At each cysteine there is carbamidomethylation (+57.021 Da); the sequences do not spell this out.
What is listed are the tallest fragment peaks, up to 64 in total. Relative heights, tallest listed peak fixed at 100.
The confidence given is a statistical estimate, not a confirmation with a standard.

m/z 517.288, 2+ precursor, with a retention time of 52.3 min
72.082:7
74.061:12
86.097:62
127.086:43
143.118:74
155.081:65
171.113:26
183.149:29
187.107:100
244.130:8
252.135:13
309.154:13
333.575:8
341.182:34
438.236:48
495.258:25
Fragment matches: 187.11: y2 +PA; 244.13: y3 +G; 341.18: y4 +P; 438.24: y5 +P; 495.26: y6 +G; 171.11: b2 +GL; 143.12: a2; 127.09: int. GP-CO; 155.08: int. GP; 252.14: int. GPP; 309.15: int. GPPG; 74.06: T immonium; 86.10: L/I immonium
Putative peptide: GLTGPIGPPGPA [0.99]
Chemical formula: C47H76N12O14 | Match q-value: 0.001 | Neutral mass: 1032.561 Da | Order not shown by the fragments: G1-L2, T3-I6, P11-A12

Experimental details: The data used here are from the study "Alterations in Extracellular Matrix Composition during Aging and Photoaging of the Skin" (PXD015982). organism=Homo sapiens. Recorded for this sample: material: skin, forearm (sun-exposed); extract: insoluble ECM fraction (CNBr digest). Peptides were produced with trypsin as the protease. Spectra were acquired on LTQ Orbitrap Velos.